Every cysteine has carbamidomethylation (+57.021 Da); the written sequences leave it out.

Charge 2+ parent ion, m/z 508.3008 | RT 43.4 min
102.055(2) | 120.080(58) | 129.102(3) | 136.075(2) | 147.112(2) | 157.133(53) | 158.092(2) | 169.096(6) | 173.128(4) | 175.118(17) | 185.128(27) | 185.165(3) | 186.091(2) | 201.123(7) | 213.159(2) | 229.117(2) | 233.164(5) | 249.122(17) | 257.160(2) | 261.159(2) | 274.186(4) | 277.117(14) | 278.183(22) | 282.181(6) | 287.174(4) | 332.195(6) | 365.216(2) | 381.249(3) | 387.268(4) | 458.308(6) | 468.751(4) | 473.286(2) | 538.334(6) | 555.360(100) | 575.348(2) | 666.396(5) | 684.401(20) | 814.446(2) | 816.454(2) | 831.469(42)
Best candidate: ALFEPALVR (very strong, 99%)
Modifications: none
Calculated mass: 1014.5862 Da
Precursor mass error: +0.8 ppm
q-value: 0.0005
Neutral mass: 1014.587 Da
Annotated peaks: 555.360 y5, 120.080 Imm-F, 157.133 a2, 831.469 y7, 185.128 b2, 278.183 y5(2+), 684.401 y6, 249.122 int. FE-CO, 175.118 y1, 277.117 int. FE, 332.195 b3, 458.308 y4, 538.334 y5-NH3, 282.181 int. PAL, 169.096 int. PA, 666.396 y6-H2O, 233.164 int. LF-CO, 387.268 y3, 274.186 y2, 185.165 int. LV-CO, 381.249 int. PALV, 158.092 y1-NH3, 261.159 int. LF, 213.159 int. LV, 257.160 y2-NH3, 814.446 y7-NH3, 102.055 Imm-E

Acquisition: The digestion used trypsin. Mass spectrometer: Q Exactive HF-X.